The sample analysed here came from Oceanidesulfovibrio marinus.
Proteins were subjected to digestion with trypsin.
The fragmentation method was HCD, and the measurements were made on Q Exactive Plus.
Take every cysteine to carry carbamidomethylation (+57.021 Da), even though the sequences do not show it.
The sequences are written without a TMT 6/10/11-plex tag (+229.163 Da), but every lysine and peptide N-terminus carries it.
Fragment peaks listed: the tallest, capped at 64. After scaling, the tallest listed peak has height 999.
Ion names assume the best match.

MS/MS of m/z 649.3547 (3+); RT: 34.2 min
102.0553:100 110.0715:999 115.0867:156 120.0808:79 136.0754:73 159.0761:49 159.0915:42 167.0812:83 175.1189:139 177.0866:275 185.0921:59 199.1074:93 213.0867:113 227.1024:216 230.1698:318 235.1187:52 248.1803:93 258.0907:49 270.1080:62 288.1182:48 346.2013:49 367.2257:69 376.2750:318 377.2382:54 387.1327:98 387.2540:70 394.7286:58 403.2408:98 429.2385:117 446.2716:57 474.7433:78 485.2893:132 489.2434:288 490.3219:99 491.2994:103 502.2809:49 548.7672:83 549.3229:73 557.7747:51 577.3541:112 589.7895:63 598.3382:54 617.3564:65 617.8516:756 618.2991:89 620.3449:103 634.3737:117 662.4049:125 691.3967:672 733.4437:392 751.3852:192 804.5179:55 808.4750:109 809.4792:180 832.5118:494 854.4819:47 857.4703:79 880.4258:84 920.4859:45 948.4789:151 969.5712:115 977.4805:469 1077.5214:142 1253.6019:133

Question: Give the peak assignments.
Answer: 376.2750 -> y1+, 491.2994 -> y2+, 620.3449 -> y3+, 751.3852 -> y4+, 880.4258 -> y5+, 977.4805 -> y6+, 489.2434 -> y6++, 557.7747 -> y7++, 549.3229 -> b3+, 662.4049 -> b4+, 733.4437 -> b5+, 832.5118 -> b6+, 969.5712 -> b7+, 485.2893 -> b7++, 598.3382 -> b9++, 548.7672 -> y7-H2O++, 804.5179 -> a6+, 199.1074 -> internal PE-CO, 227.1024 -> internal PE, 235.1187 -> internal HP, 102.0553 -> immonium E, 110.0715 -> immonium H, 136.0754 -> immonium Y, 230.1698 -> tag ion

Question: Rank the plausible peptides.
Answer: VGYIAVHPEMEDK, 0.99

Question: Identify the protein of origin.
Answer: Aminotransferase (E8L03_08315, A0ABX6NFX2), residues 256 to 268; number of other genes with the same peptide: 1.